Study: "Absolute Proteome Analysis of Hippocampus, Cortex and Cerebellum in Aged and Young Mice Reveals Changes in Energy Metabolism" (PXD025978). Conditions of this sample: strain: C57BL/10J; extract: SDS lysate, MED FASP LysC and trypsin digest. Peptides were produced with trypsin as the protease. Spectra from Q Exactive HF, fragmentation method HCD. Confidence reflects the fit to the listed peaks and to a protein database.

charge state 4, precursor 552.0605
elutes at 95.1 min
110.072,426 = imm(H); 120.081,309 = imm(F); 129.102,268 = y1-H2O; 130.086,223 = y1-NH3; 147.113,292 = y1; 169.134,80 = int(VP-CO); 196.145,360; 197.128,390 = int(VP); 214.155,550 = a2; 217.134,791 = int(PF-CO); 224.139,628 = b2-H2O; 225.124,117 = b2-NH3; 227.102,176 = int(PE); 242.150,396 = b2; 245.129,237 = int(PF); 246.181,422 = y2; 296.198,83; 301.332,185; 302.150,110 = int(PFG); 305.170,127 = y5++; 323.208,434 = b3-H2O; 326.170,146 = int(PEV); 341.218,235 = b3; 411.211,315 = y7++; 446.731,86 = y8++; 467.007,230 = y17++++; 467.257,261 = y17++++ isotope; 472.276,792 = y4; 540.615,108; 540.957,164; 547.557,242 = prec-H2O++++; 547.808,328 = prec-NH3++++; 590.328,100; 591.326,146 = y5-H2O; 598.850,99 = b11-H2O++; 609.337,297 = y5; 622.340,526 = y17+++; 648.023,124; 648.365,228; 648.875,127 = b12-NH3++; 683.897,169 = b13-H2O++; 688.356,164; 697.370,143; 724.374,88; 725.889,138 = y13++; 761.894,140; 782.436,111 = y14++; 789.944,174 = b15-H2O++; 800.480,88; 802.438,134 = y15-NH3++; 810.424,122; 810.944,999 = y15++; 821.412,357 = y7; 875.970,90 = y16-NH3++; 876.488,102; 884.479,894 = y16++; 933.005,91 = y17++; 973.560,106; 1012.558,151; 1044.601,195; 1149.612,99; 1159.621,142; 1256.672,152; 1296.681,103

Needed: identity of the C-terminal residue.
That is lysine (K).

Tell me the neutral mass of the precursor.
Taking the proton mass 1.00728 off the m/z and then multiplying by 4 gives 2204.213 Da.

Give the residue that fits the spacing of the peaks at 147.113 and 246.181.
A difference of 99.068 is observed; it matches valine (V), residue mass 99.068.

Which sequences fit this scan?
QLVPFGLVRFGVAPDHPEVK
Confidence: 0.99
Runners-up: none